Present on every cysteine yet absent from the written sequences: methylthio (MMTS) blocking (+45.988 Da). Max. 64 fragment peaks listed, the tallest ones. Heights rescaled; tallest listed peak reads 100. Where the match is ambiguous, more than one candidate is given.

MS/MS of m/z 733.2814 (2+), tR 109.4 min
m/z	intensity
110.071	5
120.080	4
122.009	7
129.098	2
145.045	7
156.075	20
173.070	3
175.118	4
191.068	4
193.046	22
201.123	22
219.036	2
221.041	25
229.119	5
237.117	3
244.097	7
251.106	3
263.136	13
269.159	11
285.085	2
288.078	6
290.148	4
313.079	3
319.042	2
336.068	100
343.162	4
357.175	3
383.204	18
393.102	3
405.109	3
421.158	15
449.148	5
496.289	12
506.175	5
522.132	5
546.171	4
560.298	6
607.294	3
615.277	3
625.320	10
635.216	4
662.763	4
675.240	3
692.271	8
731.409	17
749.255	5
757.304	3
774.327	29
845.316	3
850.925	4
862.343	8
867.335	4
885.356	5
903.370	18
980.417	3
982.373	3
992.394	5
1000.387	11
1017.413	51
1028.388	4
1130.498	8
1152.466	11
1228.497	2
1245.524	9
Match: CADINECELNLH
Certainty: high
Modified residues: only the fixed ones; Monoisotopic mass: 1464.5506 Da; Precursor mass error: -1.6 ppm; Matched intensity: 70%; Source protein: EGF-like domain-containing protein (HPBE_LOCUS13055, A0A3P7Z4N2); Protein positions: 207-218; Taxon: Heligmosomoides polygyrus; Neutral mass: 1464.548 Da; Residues whose order the peaks leave open: C1-A2, C7-E8
Identified fragments: b3 = 336.068; y8 = 1017.413; y6 = 774.327; b2 = 221.041; a2 = 193.046; internal DI-CO = 201.123; y1 = 156.075; y3 = 383.204; y7 = 903.370; a4 = 421.158; y4 = 496.289; y2 = 269.159; y8-NH3 = 1000.387; y10 = 1245.524; y9 = 1130.498; a1 = 122.009; internal DI = 229.119; internal NECE = 522.132; Imm-H = 110.071; internal INEC = 506.175; y7-H2O = 885.356; b4 = 449.148; internal DIN = 343.162; b5-NH3 = 546.171; internal INE = 357.175; y6-NH3 = 757.304; y10-NH3 = 1228.497

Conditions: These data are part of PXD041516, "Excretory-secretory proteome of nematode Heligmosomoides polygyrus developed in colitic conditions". Organism: Heligmosomoides polygyrus bakeri. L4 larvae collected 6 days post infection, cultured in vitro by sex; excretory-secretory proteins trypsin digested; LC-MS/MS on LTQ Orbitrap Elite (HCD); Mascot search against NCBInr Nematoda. Recorded for this sample: material: excretory-secretory products; time: L4 stage (6 days post infection). The protein sample was treated with trypsin for digestion. The peptides were measured on LTQ Orbitrap Elite.